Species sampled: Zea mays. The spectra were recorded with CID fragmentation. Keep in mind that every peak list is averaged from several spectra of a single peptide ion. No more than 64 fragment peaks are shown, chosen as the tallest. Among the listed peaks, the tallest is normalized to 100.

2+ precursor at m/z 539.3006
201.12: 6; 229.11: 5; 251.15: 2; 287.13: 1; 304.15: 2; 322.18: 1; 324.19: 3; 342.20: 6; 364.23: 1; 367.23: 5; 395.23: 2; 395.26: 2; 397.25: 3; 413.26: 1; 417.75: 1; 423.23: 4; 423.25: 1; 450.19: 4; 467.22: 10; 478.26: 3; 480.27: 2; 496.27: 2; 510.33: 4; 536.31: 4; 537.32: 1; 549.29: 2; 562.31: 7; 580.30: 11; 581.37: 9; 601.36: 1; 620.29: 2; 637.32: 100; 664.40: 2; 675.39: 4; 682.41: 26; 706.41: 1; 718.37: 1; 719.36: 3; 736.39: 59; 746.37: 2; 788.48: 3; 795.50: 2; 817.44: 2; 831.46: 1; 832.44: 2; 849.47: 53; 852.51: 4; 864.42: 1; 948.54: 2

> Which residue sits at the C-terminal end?
Arginine [R].

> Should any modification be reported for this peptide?
No reportable modification.

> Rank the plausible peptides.
1. EVLVGLYER (prob. 0.99)

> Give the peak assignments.
201.12 is a2; 229.11 is b2; 287.13 is y2-17; 304.15 is y2; 324.19 is b3-18; 342.20 is b3; 423.25 is b4-18; 450.19 is y3-17; 467.22 is y3; 480.27 is b5-18; 580.30 is y4; 620.29 is y5-17; 637.32 is y5; 718.37 is y6-18; 719.36 is y6-17; 736.39 is y6; 831.46 is y7-18; 832.44 is y7-17; 849.47 is y7; 948.54 is y8

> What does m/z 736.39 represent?
The ion observed at m/z 736.39 is y6. It represents the last 6 residues (VGLYER), charge 1+.

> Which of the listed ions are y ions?
y2, y3, y4, y5, y6, y7 and y8.

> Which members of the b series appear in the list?
b2 and b3.

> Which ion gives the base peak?
The peak at m/z 637.32 is y5: the last 5 residues (GLYER), charge 1+.